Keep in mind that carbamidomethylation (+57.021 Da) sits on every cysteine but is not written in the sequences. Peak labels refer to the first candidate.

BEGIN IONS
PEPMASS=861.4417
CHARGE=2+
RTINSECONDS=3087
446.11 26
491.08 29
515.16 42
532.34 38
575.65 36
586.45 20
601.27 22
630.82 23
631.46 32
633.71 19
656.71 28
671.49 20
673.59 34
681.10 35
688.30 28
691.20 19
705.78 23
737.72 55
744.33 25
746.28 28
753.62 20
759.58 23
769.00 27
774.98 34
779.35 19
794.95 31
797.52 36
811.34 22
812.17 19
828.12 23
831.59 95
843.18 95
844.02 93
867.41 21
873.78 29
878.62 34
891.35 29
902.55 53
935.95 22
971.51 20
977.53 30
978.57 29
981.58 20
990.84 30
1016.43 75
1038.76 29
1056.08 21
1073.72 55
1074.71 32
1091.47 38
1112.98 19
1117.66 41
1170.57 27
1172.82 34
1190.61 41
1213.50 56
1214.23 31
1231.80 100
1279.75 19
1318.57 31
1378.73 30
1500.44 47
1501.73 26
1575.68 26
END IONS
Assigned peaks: 532.34 is y5, 631.46 is y6, 744.33 is y7, 831.59 is y8, 902.55 is y9, 1016.43 is y10, 1117.66 is y11, 1231.80 is y12, 1378.73 is y13, 491.08 is b4, 891.35 is b8, 1091.47 is b10, 1190.61 is b11, 1318.57 is b12, 1575.68 is b15, 688.30 is b6-H2O, 1501.73 is b14-NH3
Peptide call: DDLFNTNASIVQSIGK - 99%
PTMs: none; Precursor mass error: +3.3 ppm; Bonds covered: 11 of 15; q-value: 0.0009; Precursor neutral mass: 1720.869 Da; Order not fixed by the main ion series: D1-L3, S13-G15

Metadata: The sample: organism: Thraustochytrium sp; strain: ATCC 26185; material: cells; treatment: NaCl 0 g/L. Digestion of the proteins employed trypsin. Precursors were fragmented using CID. Fragment masses are of low resolution, good to about 0.5 m/z.